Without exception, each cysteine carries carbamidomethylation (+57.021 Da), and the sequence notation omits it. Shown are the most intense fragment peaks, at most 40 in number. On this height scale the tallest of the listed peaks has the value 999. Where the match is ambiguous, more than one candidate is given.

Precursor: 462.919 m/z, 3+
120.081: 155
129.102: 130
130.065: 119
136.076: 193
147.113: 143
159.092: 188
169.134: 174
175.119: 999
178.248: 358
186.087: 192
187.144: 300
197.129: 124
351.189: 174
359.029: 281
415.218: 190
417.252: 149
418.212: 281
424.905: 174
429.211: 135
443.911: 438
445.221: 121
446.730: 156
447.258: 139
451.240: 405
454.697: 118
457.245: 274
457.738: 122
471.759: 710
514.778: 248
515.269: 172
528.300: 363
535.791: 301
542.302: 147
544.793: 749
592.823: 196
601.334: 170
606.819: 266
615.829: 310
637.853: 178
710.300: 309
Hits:
1) GGALPVPVQIIER plus a calcium ion in place of two protons (+37.947 Da), site not determined [unlikely]
Observed mass: 1385.735 Da
Peak assignments: y1+ = 175.119, y9++ = 544.793, y12+++ = 443.911, y9-H2O++ = 535.791, prec-NH3+++ = 457.245, y10-NH3++ = 592.823, b3+ = 186.087, y11+++ = 424.905, y10++ = 601.334, y7++ = 446.730

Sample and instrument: The sample derives from Moorella thermoacetica ATCC 39073. Sample details: strain: ATCC 39073. Proteins were proteolysed with trypsin. Instrument: Orbitrap Fusion Lumos (fragmentation by HCD).